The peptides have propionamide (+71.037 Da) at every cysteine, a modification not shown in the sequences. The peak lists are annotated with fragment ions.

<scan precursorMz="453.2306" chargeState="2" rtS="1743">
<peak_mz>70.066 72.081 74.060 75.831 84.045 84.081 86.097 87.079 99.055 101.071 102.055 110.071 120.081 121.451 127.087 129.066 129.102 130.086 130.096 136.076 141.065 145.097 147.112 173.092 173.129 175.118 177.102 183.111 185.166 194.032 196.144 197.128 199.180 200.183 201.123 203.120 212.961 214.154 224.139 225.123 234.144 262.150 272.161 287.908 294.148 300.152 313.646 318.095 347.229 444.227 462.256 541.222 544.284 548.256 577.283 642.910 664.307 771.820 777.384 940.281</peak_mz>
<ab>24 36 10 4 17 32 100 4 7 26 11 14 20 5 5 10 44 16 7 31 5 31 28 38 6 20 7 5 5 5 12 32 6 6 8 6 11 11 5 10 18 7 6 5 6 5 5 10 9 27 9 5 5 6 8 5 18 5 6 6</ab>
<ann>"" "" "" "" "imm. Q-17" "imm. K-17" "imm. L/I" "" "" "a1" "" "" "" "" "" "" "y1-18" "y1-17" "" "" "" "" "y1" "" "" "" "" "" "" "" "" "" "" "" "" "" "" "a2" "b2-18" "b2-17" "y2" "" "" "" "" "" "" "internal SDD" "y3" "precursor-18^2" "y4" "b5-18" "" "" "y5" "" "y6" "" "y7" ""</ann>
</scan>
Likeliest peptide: QLSDDLSK
Confidence: 99%
Chemical formula: C37H64N10O16 | Monoisotopic mass: 904.4502 Da | Precursor error: -3.9 ppm | Intensity explained: 46% | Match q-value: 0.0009 | Protein's organism: Bos taurus | Neutral mass: 904.447 Da

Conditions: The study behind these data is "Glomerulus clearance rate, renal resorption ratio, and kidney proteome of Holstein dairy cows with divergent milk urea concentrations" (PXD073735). The analysed material came from Bos taurus. Sample details: strain: German Holstein; material: kidney cortex and medulla; medium: total mixed ration, 15% crude protein. The digesting enzyme was trypsin. The instrument used was Q Exactive HF.